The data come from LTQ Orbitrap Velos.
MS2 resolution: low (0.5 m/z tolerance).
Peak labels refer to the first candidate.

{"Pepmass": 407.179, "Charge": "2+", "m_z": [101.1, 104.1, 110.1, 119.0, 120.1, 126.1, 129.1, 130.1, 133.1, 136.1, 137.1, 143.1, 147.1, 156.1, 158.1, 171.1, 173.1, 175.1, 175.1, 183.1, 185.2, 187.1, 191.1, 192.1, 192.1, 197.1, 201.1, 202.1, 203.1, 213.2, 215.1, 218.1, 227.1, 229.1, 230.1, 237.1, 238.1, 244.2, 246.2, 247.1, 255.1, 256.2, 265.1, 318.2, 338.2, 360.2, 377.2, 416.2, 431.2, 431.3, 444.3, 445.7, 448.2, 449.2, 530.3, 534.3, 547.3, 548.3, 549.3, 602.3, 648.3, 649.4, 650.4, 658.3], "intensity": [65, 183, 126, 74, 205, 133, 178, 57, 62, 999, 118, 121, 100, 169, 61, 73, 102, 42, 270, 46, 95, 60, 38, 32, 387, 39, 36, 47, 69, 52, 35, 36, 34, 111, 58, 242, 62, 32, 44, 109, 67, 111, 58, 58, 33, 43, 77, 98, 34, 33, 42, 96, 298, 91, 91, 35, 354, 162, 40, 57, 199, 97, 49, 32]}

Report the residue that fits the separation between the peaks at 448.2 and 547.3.
Difference 99.1, in line with valine (V) (residue mass 99.1).

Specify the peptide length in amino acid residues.
A total of 7 residues.

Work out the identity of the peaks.
y(1)-NH3+ at 158.1; y(1)+ at 175.1; y(2)-H2O+ at 244.2; a(3)+ at 338.2; y(3)-NH3+ at 360.2; y(3)+ at 377.2; y(4)-NH3+ at 431.2; y(4)+ at 448.2; y(4)+ M+1 at 449.2; y(5)-NH3+ at 530.3; b(5)-H2O+ at 534.3; y(5)+ at 547.3; y(5)+ M+1 at 548.3

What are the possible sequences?
1. S[Phospho]VVADSR (very strong, 99%)

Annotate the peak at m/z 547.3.
m/z 547.3 is assigned as y(5)+, that is, the last 5 residues (VADSR), charge 1+.

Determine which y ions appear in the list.
y1, y3, y4 and y5.